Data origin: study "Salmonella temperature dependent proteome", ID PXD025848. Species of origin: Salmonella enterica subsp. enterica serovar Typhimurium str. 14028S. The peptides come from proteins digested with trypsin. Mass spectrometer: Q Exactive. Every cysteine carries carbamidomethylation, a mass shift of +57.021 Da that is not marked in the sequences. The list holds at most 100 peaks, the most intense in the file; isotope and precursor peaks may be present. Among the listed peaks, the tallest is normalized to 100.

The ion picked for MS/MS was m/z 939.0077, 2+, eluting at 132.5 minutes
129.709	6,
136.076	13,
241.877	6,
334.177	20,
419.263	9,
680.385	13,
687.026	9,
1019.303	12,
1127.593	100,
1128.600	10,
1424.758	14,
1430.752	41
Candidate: IGYIGFVPPQIMIWDK - uncertain, 60%; else something unlisted - uncertain, 40%
Measured neutral mass: 1876.001 Da
Assigned peaks: y9 = 1127.593 | y12 = 1430.752 | b3 = 334.177 | immonium Y = 136.076 | internal PPQIMI = 680.385 | y9 isotope = 1128.600